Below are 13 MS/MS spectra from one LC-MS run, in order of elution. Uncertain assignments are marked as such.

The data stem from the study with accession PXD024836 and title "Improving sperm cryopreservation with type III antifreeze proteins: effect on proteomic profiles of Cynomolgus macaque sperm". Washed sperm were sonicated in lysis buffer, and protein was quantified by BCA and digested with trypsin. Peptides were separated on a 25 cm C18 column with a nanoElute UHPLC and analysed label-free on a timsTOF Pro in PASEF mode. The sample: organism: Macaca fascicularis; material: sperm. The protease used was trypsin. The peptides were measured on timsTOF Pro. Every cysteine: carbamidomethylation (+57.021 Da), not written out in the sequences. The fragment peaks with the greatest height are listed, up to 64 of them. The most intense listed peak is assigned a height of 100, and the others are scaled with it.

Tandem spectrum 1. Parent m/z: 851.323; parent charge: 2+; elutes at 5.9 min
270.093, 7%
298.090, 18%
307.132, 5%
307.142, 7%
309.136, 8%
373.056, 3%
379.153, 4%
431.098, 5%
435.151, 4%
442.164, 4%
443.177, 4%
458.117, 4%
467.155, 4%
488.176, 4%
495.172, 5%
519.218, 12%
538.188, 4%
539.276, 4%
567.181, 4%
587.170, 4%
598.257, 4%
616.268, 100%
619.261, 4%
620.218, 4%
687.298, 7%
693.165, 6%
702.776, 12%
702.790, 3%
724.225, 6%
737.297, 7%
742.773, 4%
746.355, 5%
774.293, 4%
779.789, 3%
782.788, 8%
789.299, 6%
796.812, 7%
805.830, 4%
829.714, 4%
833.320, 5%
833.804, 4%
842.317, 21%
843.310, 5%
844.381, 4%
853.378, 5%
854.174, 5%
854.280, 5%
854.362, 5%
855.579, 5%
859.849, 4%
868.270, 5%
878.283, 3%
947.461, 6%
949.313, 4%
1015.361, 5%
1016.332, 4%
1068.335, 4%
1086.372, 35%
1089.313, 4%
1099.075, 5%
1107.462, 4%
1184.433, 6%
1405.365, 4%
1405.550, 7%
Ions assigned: b2 at 298.090, y2 at 307.142, b3 at 435.151, y4 at 519.218, y5-H2O at 598.257, y5 at 616.268, y6 at 687.298, y12++ at 702.790, b5 at 724.225, y13-NH3++ at 774.293, y13++ at 782.788, precursor-H2O++ at 842.317, b7 at 868.270, b8 at 1015.361, b9 at 1086.372, y10 at 1107.462
Putative peptide: HCHCESGFAPPDCK
Estimated confidence: 99%
Molecular formula: C69H100N22O23S3
Bond coverage: 10 of 13
Order not shown by the fragments: S6-G7, P11-D12, C13-K14

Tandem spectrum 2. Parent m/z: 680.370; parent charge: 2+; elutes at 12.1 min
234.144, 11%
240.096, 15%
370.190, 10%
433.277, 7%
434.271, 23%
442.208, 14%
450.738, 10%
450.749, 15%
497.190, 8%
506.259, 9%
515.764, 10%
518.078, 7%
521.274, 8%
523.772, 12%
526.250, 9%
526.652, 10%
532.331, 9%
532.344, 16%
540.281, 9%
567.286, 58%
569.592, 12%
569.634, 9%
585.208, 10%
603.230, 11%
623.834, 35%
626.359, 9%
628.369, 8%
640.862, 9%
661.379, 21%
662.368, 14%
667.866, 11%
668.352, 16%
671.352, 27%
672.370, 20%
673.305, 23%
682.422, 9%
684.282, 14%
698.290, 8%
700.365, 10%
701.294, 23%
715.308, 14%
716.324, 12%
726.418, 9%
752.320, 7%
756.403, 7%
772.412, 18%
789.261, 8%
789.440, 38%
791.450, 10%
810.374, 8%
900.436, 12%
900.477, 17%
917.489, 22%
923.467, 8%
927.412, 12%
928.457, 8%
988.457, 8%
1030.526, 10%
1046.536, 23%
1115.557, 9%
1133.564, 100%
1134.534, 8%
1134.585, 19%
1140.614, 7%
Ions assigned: y2 at 234.144, y4 at 433.277, y8-NH3++ at 450.738, y9++ at 523.772, y5 at 532.344, y10++ at 567.286, y11++ at 623.834, y6 at 661.379, precursor-H2O++ at 671.352, y7-NH3 at 772.412, y7 at 789.440, y8-NH3 at 900.477, y8 at 917.489, y9 at 1046.536, y10-H2O at 1115.557, y10 at 1133.564
Putative peptide: LLSEQQEVKASK
Estimated confidence: 99%
Molecular formula: C58H102N16O21
Bond coverage: 9 of 11
Order not shown by the fragments: K9-A10, S11-K12

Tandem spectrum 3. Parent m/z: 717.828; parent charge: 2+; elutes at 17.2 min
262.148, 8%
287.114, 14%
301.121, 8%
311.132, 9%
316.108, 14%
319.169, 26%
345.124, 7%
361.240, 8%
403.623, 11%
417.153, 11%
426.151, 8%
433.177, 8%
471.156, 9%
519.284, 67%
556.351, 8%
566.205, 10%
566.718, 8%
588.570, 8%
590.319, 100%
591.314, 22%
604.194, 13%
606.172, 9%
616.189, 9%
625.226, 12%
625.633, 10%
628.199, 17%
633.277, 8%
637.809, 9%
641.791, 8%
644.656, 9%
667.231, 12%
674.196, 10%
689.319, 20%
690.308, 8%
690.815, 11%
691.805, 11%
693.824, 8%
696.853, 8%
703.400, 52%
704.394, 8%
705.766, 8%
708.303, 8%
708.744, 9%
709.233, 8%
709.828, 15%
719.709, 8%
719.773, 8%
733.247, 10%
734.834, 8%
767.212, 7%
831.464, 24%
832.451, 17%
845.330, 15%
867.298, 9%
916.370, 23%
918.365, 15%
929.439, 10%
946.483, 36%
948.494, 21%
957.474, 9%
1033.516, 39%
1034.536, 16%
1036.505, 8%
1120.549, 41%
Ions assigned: y2 at 262.148, a3 at 287.114, y3 at 319.169, b5-H2O at 471.156, y5 at 519.284, y6 at 590.319, b6 at 604.194, y13++ at 689.319, y7 at 703.400, y8 at 831.464, b8 at 845.330, b9 at 916.370, y9 at 946.483, y10 at 1033.516, y11 at 1120.549
Putative peptide: GPCSSDQIASLGSR
Estimated confidence: 99%
Molecular formula: C56H95N19O23S
Bond coverage: 10 of 13
Order not shown by the fragments: P2-C3, S10-L11, S13-R14

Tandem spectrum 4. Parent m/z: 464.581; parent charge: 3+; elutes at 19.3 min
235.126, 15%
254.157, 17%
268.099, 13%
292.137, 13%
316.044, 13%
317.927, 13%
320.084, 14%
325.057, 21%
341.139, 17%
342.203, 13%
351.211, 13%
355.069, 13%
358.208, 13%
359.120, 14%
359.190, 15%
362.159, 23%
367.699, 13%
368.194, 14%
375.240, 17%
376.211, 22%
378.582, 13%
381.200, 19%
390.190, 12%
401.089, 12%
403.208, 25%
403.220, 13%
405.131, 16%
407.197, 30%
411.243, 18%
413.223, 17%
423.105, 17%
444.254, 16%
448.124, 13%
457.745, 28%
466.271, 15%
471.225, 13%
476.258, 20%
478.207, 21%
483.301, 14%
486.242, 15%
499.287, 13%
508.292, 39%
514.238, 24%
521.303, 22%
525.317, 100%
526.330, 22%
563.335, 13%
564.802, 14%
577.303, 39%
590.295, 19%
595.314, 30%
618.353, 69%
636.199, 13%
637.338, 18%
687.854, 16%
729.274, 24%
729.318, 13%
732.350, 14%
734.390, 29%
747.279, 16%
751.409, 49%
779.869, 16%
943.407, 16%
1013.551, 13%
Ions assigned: y4 at 521.303, b5 at 590.295, y5 at 618.353
Putative peptide: NPLHQPSPFLNK
Estimated confidence: 90%
Molecular formula: C64H98N18O17
Bond coverage: 3 of 11
Order not shown by the fragments: N1-Q5, P6-S7, F9-K12

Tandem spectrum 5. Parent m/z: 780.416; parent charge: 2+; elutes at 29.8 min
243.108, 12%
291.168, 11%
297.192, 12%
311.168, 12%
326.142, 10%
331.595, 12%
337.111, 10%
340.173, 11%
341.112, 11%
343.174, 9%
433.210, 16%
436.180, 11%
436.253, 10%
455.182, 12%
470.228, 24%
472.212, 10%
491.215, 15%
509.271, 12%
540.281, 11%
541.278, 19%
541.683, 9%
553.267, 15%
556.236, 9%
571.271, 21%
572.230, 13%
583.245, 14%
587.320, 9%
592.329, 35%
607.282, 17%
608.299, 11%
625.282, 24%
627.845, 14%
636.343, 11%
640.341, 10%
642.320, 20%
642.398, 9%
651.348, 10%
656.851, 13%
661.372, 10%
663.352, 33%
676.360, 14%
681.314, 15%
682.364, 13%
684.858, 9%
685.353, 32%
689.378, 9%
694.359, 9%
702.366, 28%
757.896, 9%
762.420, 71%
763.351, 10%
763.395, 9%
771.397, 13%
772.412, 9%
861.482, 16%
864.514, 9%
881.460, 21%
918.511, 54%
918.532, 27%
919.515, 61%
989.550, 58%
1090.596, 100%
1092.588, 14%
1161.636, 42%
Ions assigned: y3 at 291.168, b5 at 470.228, b6-H2O at 553.267, b6 at 571.271, y6 at 592.329, b7-NH3 at 625.282, y14-H2O++ at 636.343, b7 at 642.320, y7 at 663.352, b8-H2O at 681.314, y15++ at 702.366, y8 at 762.420, precursor-H2O++ at 771.397, y9 at 861.482, y10 at 918.532, y11 at 989.550, y12 at 1090.596, y13 at 1161.636
Putative peptide: GVNQATAGVVASTISGK
Estimated confidence: 90%
Molecular formula: C65H114N20O24
Bond coverage: 10 of 16
Order not shown by the fragments: G1-V2, N3-Q4, S12-I14, S15-K17

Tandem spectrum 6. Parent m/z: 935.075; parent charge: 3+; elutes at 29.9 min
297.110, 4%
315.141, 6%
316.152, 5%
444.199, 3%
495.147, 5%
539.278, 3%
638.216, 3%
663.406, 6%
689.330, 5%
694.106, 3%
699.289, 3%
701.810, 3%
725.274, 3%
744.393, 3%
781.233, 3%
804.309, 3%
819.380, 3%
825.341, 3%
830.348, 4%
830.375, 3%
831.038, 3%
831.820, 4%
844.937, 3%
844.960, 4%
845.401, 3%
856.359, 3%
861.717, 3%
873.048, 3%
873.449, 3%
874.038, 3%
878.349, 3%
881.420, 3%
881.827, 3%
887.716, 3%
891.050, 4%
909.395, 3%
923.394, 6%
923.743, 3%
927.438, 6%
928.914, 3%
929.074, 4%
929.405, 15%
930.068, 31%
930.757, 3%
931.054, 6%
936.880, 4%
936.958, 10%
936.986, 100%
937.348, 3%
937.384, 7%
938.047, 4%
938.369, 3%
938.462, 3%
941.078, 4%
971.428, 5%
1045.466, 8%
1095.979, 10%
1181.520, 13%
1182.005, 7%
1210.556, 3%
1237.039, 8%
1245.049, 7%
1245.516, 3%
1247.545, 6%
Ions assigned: b2 at 315.141, y4 at 539.278, y11++ at 689.330, y22+++ at 873.048, y7 at 927.438, precursor-H2O+++ at 929.074, precursor-NH3+++ at 929.405, y16++ at 971.428, y21++ at 1245.049
Putative peptide: WQQGNTFSCSVMHEALHNHYTQK
Estimated confidence: 60%

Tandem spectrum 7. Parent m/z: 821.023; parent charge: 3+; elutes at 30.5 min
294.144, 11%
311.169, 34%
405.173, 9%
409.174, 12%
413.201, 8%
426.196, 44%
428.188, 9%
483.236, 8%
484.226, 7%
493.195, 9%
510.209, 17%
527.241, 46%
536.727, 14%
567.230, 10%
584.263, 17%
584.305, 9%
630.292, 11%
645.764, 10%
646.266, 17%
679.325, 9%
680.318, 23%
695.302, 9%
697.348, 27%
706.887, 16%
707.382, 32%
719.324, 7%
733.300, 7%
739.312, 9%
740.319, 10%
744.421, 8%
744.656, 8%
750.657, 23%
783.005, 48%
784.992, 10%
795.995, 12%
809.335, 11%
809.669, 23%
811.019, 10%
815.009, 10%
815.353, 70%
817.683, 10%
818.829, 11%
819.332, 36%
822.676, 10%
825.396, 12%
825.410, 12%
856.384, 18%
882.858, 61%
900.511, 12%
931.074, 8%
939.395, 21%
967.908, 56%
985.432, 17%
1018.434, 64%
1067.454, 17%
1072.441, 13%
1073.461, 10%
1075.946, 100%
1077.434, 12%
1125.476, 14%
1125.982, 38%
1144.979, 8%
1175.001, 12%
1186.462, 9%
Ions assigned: b3-NH3 at 294.144, b3 at 311.169, b4-NH3 at 409.174, int. PVDT at 413.201, b4 at 426.196, b5-NH3 at 510.209, b5 at 527.241, y9++ at 536.727, b6-NH3 at 567.230, b6 at 584.263, y11++ at 645.764, b7-H2O at 679.325, b7-NH3 at 680.318, y12++ at 695.302, b7 at 697.348, y6 at 719.324, y20+++ at 750.657, y21+++ at 783.005, precursor-H2O+++ at 815.009, precursor-NH3+++ at 815.353, y14++ at 818.829, b8 at 825.410, y7 at 856.384, y15++ at 882.858, y16++ at 939.395, y17++ at 967.908, b9 at 985.432, y18++ at 1018.434, y19++ at 1075.946, y20++ at 1125.476, y10-NH3 at 1186.462
Putative peptide: NPVDTGIQCSVSMSEHEANTER
Estimated confidence: 99%
Molecular formula: C97H157N31O40S2
Bond coverage: 14 of 21
Order not shown by the fragments: S12-M13, S14-E15, E17-R22

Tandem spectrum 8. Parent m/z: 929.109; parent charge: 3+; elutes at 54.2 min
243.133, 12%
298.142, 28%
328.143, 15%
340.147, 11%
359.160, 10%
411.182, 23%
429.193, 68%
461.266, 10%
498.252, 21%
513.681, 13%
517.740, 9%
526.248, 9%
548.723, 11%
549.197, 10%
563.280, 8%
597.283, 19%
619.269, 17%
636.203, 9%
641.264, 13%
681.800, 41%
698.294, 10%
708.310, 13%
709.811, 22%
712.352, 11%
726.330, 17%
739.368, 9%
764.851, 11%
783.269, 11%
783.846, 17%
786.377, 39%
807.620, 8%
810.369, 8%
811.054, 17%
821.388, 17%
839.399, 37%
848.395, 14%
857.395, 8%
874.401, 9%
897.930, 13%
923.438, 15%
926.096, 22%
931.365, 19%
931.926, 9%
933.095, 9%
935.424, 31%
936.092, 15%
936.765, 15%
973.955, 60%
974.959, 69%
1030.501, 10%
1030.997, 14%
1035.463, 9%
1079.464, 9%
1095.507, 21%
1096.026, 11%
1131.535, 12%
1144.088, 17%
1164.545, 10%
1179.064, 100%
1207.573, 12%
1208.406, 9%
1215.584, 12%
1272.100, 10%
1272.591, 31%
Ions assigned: b2 at 243.133, b3-H2O at 340.147, b4-H2O at 411.182, b4 at 429.193, a5 at 498.252, b5 at 526.248, y5 at 563.280, b6 at 597.283, int. PTTMTS at 619.269, b7-H2O at 708.310, b7 at 726.330, b8-H2O at 821.388, b8 at 839.399, y24+++ at 848.395, precursor-NH3+++ at 923.438, y18++ at 973.955, y19++ at 1030.501, y19++ iso1 at 1030.997, y22++ at 1179.064, b12-H2O at 1207.573, y24++ at 1272.100
Putative peptide: EIDAPAELSPTTMTSPISPHFTGTER
Estimated confidence: 90%
Molecular formula: C120H189N31O43S
Bond coverage: 7 of 25
Order not shown by the fragments: E1-I2, D3-A4, S9-F21, T22-R26

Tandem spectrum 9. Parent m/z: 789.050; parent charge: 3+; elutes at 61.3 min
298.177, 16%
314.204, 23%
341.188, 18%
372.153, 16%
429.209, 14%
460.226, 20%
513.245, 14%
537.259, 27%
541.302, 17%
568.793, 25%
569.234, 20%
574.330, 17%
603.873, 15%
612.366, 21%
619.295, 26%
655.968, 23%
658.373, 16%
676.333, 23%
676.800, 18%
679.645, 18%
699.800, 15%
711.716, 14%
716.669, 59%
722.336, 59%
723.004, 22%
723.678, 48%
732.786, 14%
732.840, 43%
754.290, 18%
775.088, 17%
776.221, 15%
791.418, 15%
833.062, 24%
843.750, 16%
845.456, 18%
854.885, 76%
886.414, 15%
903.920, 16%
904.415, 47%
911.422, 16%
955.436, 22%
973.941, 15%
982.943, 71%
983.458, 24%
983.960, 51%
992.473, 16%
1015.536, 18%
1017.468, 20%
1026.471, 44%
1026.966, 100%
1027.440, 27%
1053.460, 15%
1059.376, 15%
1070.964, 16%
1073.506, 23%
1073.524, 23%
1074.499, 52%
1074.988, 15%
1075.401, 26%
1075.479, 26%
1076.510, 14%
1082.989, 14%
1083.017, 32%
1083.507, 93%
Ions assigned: b3 at 314.204, y8++ at 537.259, b6-H2O at 541.302, b7 at 658.373, y5 at 676.333, y11++ at 732.840, y14++ at 903.920, b17-H2O++ at 973.941, b17++ at 982.943, y17-H2O++ at 1017.468, y17++ at 1026.471, y17++ iso1 at 1026.966, y8 at 1073.524, y18-NH3++ at 1074.499, y18++ at 1083.017
Putative peptide: SILSGTVENIDYPHYCDLLR
Estimated confidence: 90%
Molecular formula: C104H161N27O34S
Bond coverage: 8 of 19
Order not shown by the fragments: S1-I2, S4-T6, E8-N9, I10-Y12, P13-Y15, C16-D17, L18-R20

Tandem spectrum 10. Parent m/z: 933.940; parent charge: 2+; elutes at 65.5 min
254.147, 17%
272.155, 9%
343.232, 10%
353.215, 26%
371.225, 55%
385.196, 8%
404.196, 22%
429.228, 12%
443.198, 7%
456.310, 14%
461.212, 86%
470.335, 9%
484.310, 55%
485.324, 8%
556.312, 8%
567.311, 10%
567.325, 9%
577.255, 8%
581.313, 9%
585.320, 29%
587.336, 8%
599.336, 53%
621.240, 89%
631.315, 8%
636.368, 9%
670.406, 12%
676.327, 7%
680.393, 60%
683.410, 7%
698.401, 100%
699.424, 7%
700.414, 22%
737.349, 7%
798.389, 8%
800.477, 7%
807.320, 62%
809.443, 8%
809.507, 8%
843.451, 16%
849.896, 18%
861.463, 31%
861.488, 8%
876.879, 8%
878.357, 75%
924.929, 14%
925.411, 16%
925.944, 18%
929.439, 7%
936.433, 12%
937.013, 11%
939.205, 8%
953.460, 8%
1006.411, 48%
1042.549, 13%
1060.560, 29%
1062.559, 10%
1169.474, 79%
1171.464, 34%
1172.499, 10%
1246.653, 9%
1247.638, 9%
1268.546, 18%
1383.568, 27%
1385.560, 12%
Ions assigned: b3-H2O at 254.147, b3 at 272.155, a4 at 343.232, b4-H2O at 353.215, b4 at 371.225, y3 at 404.196, int. TVID at 429.228, y4 at 461.212, b5 at 484.310, b6 at 599.336, y5 at 621.240, a7 at 670.406, b7-H2O at 680.393, b7 at 698.401, y6 at 807.320, b8-H2O at 843.451, b8 at 861.463, y7 at 878.357, precursor-H2O++ at 924.929, y8 at 1006.411, b10-H2O at 1042.549, b10 at 1060.560, y9 at 1169.474, y10 at 1268.546, y11 at 1383.568
Putative peptide: GLTVIDVYQAWCGPCK
Estimated confidence: 99%
Molecular formula: C83H127N21O24S2
Bond coverage: 11 of 15
Order not shown by the fragments: G1-T3, P14-K16

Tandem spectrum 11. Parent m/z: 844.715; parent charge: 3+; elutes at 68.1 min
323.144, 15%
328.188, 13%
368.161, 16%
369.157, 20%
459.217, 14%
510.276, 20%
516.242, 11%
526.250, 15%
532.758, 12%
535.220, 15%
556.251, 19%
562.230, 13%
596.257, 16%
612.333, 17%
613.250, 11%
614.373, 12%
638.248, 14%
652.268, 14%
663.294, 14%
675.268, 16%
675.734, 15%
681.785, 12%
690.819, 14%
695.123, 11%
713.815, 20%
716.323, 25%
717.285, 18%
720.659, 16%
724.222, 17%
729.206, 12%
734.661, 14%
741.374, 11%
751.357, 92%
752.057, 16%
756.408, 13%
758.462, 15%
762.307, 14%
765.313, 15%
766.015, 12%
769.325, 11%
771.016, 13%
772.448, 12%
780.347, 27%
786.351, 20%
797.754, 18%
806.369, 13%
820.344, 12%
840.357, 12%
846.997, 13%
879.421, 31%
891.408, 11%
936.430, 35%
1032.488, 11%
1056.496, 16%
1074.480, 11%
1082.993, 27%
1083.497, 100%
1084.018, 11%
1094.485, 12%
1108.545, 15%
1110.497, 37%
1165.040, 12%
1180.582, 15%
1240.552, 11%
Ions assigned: b3 at 368.161, y6 at 751.357, y13-NH3++ at 769.325, b7 at 780.347, b8 at 879.421, y8 at 936.430, y19-NH3++ at 1074.480, y19++ at 1082.993, y10 at 1110.497
Putative peptide: GFYPSDIVVEWESSGQPENTYK
Estimated confidence: 90%
Molecular formula: C115H162N26O39
Bond coverage: 6 of 21
Order not shown by the fragments: G1-Y3, P4-I7, V9-E12, G15-Q16, P17-K22

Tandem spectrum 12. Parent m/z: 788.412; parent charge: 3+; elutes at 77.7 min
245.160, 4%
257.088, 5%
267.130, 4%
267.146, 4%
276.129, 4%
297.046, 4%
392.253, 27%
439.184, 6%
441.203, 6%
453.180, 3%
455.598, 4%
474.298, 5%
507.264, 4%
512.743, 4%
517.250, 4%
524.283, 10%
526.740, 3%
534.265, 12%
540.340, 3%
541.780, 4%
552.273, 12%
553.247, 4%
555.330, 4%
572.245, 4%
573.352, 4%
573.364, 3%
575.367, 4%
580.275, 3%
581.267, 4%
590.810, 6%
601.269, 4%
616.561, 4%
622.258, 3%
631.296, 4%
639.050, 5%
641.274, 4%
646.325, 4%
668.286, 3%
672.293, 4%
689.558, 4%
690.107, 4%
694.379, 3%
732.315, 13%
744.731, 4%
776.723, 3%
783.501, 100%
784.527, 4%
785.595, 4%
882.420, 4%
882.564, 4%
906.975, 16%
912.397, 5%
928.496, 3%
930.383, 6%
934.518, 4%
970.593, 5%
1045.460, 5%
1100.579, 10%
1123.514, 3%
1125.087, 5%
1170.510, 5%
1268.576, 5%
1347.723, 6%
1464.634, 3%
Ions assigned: a2 at 267.146, y7++ at 392.253, y4 at 474.298, a5 at 524.283, b5-H2O at 534.265, b5 at 552.273, y5 at 573.364, y7 at 783.501, y8 at 882.564, b14-NH3 at 1464.634
Putative peptide: FFGSLPESWASGQSVPLVTVVR
Estimated confidence: 60%

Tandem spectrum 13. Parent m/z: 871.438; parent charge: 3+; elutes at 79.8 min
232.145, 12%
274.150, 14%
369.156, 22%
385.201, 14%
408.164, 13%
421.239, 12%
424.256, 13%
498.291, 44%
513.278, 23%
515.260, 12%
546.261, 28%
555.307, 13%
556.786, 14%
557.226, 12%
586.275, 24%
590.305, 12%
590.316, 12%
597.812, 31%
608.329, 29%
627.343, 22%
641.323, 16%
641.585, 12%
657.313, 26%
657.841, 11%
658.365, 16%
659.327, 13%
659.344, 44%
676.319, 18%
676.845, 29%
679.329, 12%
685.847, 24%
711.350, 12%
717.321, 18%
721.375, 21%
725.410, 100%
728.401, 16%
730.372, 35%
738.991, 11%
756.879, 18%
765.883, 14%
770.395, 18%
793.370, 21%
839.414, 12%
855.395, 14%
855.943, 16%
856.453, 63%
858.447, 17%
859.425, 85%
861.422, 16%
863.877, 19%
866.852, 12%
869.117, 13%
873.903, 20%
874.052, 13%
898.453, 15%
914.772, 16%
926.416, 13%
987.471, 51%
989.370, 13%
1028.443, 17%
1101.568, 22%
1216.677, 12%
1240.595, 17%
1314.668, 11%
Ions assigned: y2 at 232.145, b4 at 385.201, b5 at 498.291, y5 at 546.261, b6 at 555.307, b7-H2O at 608.329, y6-H2O at 641.323, y6 at 659.344, b8 at 725.410, y7 at 730.372, b9 at 856.453, y8 at 859.425, y9 at 987.471
Putative peptide: PSSLLGAVMPASTSAAALQEALENAGR
Estimated confidence: 90%
Molecular formula: C110H186N32O39S
Bond coverage: 11 of 26
Order not shown by the fragments: P1-L4, A7-V8, P10-L18, E23-A25, G26-R27